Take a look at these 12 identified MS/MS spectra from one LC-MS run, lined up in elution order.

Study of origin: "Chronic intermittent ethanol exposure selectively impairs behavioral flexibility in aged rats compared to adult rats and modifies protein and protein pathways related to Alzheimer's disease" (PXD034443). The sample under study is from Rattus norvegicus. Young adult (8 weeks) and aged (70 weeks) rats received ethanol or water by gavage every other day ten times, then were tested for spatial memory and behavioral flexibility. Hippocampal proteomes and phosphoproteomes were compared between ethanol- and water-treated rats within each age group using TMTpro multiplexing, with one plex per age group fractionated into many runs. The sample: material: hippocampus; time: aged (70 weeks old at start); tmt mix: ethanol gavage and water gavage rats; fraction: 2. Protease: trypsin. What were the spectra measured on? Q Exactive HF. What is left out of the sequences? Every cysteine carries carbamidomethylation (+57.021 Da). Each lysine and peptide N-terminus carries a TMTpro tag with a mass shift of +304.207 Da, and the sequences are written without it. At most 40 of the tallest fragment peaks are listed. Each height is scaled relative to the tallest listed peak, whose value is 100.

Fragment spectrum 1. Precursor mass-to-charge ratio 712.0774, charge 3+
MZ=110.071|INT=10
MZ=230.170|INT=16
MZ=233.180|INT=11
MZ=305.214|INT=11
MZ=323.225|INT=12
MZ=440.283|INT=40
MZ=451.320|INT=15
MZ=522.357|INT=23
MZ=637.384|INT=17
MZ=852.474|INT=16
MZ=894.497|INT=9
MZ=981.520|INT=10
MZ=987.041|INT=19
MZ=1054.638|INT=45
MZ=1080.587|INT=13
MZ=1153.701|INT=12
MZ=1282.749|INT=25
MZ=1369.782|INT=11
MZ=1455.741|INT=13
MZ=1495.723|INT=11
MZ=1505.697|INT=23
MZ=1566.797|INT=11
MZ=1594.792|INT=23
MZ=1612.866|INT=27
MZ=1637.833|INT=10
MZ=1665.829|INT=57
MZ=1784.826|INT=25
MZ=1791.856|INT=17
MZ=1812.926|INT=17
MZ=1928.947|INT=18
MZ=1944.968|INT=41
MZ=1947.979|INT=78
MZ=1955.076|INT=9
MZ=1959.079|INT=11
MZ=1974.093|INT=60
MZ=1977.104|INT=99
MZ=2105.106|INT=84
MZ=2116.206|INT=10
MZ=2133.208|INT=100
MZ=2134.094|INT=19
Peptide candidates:
1) KTTDVESQDAK [confident, 99%]
Fragment assignments: [(1054.638, "b4"), (1612.866, "b9"), (1282.749, "b6"), (522.357, "y2"), (637.384, "y3"), (852.474, "y5"), (451.320, "y1"), (1080.587, "y7"), (1153.701, "b5"), (305.214, "intact tag"), (1369.782, "b7"), (981.520, "y6")]

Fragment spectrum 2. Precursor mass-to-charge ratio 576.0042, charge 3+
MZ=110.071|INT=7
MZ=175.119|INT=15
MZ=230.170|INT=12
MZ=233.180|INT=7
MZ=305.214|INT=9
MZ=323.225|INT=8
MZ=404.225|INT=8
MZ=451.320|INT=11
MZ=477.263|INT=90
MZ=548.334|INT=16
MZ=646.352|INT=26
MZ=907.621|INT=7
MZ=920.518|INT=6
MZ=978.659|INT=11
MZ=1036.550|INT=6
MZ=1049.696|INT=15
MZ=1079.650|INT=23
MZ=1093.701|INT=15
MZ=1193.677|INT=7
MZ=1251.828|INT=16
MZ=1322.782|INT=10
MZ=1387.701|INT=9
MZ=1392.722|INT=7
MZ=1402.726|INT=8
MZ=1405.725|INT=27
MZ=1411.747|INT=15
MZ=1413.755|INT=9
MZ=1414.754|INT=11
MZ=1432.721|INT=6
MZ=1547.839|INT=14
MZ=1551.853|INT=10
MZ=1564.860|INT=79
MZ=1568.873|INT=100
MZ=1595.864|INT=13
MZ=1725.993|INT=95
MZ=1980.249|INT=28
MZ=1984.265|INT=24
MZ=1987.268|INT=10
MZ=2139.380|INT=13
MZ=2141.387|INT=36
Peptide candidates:
1) LDKDLETQR [probable, 90%]
Fragment assignments: [(1725.993, "parent"), (646.352, "y5"), (175.119, "y1"), (1322.782, "b6"), (305.214, "intact tag"), (404.225, "y3"), (1193.677, "y7")]

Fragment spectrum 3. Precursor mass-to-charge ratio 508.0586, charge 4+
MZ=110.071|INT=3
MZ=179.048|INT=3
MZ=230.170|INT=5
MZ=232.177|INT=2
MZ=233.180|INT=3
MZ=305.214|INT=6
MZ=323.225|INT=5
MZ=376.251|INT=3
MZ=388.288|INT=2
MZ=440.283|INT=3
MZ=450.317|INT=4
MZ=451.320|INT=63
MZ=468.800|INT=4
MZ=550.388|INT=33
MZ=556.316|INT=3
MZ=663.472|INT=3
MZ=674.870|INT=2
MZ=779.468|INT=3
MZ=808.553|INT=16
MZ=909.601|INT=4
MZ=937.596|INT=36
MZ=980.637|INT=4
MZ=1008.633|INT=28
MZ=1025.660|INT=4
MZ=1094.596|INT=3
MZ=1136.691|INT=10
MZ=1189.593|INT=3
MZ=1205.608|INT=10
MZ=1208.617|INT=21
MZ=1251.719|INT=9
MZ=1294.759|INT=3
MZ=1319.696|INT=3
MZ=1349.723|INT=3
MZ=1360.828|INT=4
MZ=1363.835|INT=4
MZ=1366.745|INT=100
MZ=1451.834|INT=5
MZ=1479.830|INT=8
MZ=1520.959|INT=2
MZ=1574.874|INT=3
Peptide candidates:
1) AKEAQDDLVK [confident, 99%]
Fragment assignments: [(1366.745, "b7"), (451.320, "y1"), (937.596, "b3"), (550.388, "y2"), (1008.633, "b4"), (808.553, "b2"), (1136.691, "b5"), (1251.719, "b6"), (1479.830, "b8"), (305.214, "intact tag"), (1451.834, "a8"), (980.637, "a4"), (909.601, "a3"), (376.251, "b1"), (1349.723, "b7-NH3"), (663.472, "y3"), (674.870, "b7-H2O++")]

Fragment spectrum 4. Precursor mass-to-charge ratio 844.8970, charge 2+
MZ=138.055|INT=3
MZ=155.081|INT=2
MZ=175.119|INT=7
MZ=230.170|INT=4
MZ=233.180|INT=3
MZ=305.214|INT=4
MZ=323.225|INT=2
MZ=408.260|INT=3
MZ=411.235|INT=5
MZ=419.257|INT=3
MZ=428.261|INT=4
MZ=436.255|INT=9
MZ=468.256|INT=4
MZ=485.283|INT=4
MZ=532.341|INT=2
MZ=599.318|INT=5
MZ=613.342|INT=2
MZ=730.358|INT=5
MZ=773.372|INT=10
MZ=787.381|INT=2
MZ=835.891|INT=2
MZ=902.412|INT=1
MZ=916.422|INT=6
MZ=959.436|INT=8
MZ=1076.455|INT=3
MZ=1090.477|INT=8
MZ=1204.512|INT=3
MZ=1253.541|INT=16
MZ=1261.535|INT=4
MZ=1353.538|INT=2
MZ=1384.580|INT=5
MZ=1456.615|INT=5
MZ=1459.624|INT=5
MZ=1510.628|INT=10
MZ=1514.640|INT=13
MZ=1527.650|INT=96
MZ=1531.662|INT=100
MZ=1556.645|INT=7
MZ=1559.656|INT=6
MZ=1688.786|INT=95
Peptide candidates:
1) MYMGECQGPGVR [confident, 99%]
Fragment assignments: [(1688.786, "parent"), (1253.541, "y11"), (773.372, "y7"), (436.255, "b1"), (1090.477, "y10"), (959.436, "y9"), (175.119, "y1"), (916.422, "b5"), (599.318, "b2"), (411.235, "y4-NH3"), (730.358, "b3"), (305.214, "intact tag"), (1261.535, "b8"), (428.261, "y4"), (468.256, "y5-NH3"), (485.283, "y5"), (408.260, "a1"), (1204.512, "b7"), (1076.455, "b6"), (787.381, "b4"), (835.891, "parent-H2O++"), (613.342, "y6"), (902.412, "y8")]

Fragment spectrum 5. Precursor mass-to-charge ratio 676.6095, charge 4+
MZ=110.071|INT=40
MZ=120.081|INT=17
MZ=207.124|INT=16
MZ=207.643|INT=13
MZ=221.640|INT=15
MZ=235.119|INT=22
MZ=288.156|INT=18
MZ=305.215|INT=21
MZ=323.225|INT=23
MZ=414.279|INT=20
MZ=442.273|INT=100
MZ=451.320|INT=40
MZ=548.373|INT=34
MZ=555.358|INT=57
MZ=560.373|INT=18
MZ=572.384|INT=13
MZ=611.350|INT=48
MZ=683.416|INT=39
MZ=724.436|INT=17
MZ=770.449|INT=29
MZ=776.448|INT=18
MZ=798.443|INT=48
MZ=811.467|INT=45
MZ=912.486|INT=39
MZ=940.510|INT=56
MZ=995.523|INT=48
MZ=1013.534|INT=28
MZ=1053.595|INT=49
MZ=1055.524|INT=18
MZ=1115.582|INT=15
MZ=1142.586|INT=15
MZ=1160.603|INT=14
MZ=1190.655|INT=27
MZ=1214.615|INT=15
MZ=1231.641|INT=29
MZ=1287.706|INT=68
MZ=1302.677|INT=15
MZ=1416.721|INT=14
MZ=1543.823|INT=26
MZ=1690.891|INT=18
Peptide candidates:
1) HLQDNTFAANPHLESLCK [confident, 99%]
Fragment assignments: [(442.273, "b1"), (1287.706, "y8"), (555.358, "b2"), (940.510, "y5"), (1053.595, "y6"), (611.350, "y2"), (995.523, "b6-H2O"), (798.443, "b4"), (811.467, "y4"), (451.320, "y1"), (110.071, "imm. H"), (683.416, "b3"), (912.486, "b5"), (770.449, "a4"), (1231.641, "b8"), (1013.534, "b6"), (1190.655, "y7"), (1543.823, "y11"), (235.119, "internal-PH"), (305.215, "intact tag"), (414.279, "a1"), (1690.891, "y12"), (120.081, "imm. F"), (724.436, "y3"), (207.124, "internal-PH-CO"), (1214.615, "b8-NH3"), (1302.677, "b9"), (1142.586, "b7-H2O"), (221.640, "b1++"), (1160.603, "b7"), (1416.721, "b10")]

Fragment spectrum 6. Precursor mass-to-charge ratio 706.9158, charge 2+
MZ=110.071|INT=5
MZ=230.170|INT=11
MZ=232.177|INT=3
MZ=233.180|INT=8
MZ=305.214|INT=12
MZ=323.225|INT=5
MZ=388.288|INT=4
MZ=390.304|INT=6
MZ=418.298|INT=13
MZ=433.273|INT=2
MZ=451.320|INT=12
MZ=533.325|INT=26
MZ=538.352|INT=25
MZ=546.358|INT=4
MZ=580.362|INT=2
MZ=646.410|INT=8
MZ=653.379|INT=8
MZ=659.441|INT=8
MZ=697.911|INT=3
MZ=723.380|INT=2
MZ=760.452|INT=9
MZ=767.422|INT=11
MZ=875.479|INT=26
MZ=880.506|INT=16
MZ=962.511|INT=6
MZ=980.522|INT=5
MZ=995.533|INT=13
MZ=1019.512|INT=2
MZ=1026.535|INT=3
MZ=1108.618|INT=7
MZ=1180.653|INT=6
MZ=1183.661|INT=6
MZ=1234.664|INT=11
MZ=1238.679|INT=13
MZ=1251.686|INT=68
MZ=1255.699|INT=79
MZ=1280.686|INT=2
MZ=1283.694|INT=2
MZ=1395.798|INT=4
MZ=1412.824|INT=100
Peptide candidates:
1) LDLNDSK [confident, 99%]
Fragment assignments: [(1412.824, "parent"), (875.479, "b5"), (533.325, "b2"), (538.352, "y2"), (880.506, "y5"), (418.298, "b1"), (995.533, "y6"), (451.320, "y1"), (305.214, "intact tag"), (767.422, "y4"), (760.452, "b4"), (646.410, "b3"), (653.379, "y3"), (962.511, "b6"), (390.304, "a1"), (697.911, "parent-H2O++")]

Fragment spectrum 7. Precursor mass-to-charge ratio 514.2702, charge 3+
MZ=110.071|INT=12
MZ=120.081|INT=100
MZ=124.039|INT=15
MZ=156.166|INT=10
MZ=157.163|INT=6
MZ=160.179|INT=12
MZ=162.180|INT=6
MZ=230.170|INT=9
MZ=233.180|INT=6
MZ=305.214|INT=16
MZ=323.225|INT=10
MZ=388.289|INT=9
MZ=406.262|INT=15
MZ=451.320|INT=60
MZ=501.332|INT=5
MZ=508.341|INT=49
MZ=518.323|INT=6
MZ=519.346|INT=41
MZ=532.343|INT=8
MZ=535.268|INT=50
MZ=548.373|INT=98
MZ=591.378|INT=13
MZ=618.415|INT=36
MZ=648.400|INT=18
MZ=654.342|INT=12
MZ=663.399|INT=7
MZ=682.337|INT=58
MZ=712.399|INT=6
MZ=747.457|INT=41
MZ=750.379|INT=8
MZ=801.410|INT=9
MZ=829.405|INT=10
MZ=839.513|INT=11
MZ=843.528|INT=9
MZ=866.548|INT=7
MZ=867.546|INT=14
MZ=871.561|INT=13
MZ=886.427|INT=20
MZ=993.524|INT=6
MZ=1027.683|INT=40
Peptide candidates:
1) DDFFGM(+15.99)GK [confident, 99%]
Fragment assignments: [(120.081, "imm. F"), (451.320, "y1"), (682.337, "b3"), (535.268, "b2"), (508.341, "y2"), (886.427, "b5"), (648.400, "y4-CH4SO"), (305.214, "intact tag"), (591.378, "y3-CH4SO"), (654.342, "a3"), (829.405, "b4"), (801.410, "a4"), (712.399, "y4")]

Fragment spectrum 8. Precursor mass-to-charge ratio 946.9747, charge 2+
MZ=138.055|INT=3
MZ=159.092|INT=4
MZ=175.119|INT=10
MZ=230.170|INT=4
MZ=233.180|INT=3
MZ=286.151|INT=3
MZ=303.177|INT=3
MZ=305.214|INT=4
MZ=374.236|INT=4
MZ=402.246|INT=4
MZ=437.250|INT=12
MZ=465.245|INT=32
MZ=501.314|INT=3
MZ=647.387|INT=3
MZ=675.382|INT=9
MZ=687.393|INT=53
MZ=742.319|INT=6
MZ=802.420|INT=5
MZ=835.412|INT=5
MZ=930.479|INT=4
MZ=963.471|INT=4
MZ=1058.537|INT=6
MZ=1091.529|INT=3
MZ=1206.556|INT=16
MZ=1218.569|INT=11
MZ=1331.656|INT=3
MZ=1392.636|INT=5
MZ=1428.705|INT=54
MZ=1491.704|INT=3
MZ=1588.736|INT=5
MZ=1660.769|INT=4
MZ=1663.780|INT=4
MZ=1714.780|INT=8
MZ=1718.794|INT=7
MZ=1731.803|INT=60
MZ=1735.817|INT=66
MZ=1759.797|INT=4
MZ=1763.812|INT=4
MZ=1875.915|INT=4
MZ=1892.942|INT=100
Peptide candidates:
1) CPLCQQDWVVQR [confident, 99%]
Fragment assignments: [(1892.942, "parent"), (1428.705, "y11"), (687.393, "y5"), (465.245, "b1"), (1206.556, "b7"), (437.250, "a1"), (1218.569, "y9"), (175.119, "y1"), (675.382, "b3"), (742.319, "internal-PLCQQD"), (1058.537, "y8"), (835.412, "b4"), (1392.636, "b8"), (802.420, "y6"), (930.479, "y7"), (402.246, "y3"), (305.214, "intact tag"), (159.092, "imm. W"), (963.471, "b5"), (501.314, "y4"), (286.151, "y2-NH3"), (303.177, "y2"), (647.387, "a3"), (1491.704, "b9"), (1331.656, "y10"), (1091.529, "b6")]

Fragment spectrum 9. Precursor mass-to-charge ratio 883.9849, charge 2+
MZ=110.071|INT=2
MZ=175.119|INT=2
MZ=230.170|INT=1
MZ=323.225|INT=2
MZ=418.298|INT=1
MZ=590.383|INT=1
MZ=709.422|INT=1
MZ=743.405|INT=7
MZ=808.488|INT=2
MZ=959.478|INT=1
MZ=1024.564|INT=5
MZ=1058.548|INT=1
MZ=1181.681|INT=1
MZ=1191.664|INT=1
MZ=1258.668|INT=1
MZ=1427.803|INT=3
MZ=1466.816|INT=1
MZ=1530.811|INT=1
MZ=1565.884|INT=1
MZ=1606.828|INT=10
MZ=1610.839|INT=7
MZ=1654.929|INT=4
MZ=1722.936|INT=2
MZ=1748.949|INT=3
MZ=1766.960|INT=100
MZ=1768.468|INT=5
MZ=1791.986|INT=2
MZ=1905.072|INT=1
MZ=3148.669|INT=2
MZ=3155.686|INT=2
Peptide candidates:
1) GFSIVTDTPELQR [probable, 90%]
Fragment assignments: [(1766.960, "parent"), (743.405, "y6"), (1024.564, "b7"), (175.119, "y1"), (808.488, "b5"), (1058.548, "y9"), (709.422, "b4"), (959.478, "y8"), (1258.668, "y11")]

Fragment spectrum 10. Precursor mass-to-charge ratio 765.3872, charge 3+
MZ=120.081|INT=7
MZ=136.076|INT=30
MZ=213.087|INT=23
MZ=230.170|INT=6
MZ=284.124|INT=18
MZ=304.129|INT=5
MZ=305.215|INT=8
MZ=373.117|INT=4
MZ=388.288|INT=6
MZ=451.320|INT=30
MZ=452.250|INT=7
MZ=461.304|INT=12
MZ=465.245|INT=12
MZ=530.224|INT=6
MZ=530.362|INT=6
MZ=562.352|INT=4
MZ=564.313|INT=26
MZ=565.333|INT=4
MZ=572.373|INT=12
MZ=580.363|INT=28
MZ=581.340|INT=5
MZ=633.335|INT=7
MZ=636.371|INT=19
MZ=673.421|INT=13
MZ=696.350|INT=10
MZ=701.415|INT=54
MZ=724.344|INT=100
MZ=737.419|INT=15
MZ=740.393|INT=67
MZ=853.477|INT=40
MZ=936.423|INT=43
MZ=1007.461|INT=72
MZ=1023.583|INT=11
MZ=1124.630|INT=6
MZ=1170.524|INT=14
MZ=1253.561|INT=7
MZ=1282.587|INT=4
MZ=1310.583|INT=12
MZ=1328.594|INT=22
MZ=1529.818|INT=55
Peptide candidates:
1) CVCPDAYTGILCEK [confident, 99%]
Fragment assignments: [(724.344, "b3"), (1007.461, "b6"), (740.393, "y3"), (936.423, "b5"), (853.477, "y4"), (451.320, "y1"), (136.076, "imm. Y"), (580.363, "y2"), (564.313, "b2"), (213.087, "internal-PD"), (1328.594, "b9"), (284.124, "internal-PDA"), (1170.524, "b7"), (1310.583, "b9-H2O"), (465.245, "b1"), (1023.583, "y6"), (696.350, "a3"), (305.215, "intact tag"), (1253.561, "b8-H2O"), (1124.630, "y7"), (562.352, "y2-H2O"), (373.117, "internal-CPD")]

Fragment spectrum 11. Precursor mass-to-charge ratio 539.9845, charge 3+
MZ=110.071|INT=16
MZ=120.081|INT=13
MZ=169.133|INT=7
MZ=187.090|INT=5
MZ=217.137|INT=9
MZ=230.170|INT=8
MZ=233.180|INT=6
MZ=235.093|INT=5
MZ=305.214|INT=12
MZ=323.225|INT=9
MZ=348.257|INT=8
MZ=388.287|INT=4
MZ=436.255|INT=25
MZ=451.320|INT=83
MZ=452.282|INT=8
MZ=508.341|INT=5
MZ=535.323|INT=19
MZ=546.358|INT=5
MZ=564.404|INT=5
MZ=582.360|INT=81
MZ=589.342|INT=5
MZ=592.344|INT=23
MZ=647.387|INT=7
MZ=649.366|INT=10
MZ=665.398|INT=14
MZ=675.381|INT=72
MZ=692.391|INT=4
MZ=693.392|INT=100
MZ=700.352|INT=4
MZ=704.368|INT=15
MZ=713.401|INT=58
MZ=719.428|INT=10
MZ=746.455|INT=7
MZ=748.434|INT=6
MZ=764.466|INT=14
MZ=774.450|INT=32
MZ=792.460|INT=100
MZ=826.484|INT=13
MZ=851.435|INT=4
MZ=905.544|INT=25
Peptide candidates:
1) MVGTVIMMK [confident, 99%]
Fragment assignments: [(693.392, "b4"), (792.460, "b5"), (451.320, "y1"), (582.360, "y2"), (675.381, "b4-H2O"), (713.401, "y3"), (774.450, "b5-H2O"), (436.255, "b1"), (905.544, "b6"), (592.344, "b3"), (535.323, "b2"), (665.398, "a4"), (764.466, "a5"), (826.484, "y4"), (305.214, "intact tag")]

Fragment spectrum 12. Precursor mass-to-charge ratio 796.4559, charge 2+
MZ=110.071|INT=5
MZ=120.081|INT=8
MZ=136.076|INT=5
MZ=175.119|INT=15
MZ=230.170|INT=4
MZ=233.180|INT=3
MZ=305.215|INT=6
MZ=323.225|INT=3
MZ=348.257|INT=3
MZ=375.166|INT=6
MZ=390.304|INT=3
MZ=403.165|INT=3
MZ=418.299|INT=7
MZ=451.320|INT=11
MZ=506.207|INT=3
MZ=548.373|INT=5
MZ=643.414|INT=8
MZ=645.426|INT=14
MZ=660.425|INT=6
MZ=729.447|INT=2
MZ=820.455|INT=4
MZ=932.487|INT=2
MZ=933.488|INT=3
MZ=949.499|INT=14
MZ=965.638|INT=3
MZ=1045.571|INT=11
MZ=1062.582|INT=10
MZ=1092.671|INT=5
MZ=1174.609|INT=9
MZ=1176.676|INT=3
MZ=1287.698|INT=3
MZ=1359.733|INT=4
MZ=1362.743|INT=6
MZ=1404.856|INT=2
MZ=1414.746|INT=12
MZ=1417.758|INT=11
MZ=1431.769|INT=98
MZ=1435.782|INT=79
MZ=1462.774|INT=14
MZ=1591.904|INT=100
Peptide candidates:
1) LEICELLLER [confident, 99%]
Fragment assignments: [(1591.904, "parent"), (175.119, "y1"), (949.499, "b5"), (1045.571, "y8"), (1062.582, "b6"), (1174.609, "y9"), (643.414, "y5"), (418.299, "b1"), (305.215, "intact tag"), (660.425, "b3"), (820.455, "b4"), (390.304, "a1"), (932.487, "y7")]